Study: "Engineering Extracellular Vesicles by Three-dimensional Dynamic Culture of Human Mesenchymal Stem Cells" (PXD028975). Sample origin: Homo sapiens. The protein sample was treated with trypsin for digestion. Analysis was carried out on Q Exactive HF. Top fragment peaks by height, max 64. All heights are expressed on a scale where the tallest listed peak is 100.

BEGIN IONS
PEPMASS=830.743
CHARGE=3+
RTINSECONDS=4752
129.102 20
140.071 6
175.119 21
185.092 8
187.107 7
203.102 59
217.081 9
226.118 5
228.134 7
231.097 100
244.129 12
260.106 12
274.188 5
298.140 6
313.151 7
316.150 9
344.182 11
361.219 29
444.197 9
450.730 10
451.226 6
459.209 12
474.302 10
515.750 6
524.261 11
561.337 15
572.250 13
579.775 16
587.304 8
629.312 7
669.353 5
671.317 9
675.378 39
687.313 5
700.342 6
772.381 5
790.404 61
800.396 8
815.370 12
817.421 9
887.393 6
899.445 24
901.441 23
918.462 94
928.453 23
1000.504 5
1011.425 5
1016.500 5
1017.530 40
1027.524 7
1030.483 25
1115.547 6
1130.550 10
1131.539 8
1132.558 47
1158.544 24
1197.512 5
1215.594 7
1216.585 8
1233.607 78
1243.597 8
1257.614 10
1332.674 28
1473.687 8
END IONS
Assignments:
y6 675.38
y7 +D 790.40
y8 +Q 918.46
y9 +V 1017.53
y10 +D 1132.56
y11 +T 1233.61
y12 +V 1332.67
y18^2+ 1016.50
y20^2+ +ID 1130.55
b2 +TE 231.10
b3 +I 344.18
b4 +D 459.21
b5 +K 587.30
b8 +PSQ 899.45
b9 +M 1030.48
b9^2+ 515.75
b10 +Q 1158.54
b10^2+ 579.78
b11 +V 1257.61
b11^2+ 629.31
b13 +TD 1473.69
y1-18 129.10
y7-18 772.38
y8-17 901.44
y8-18^2+ 450.73
y9-17 1000.50
y11-18 1215.59
y11-17 1216.59
b12-17^2+ 671.32
a2 203.10
internal-PS 185.09
internal-TD 217.08
internal-QV 228.13
internal-DK 244.13
internal-QM 260.11
internal-VTD-18 298.14
internal-PSQ 313.15
internal-VTD 316.15
internal-PSQMQ 572.25
Peptide matches:
1. TEIDKPSQMQVTDVQDNSIS[Formyl]VK	0.60
2. TEIDKPSQMQVTDVQDNS[Formyl]ISVK	0.25
Precursor neutral mass: 2489.207 Da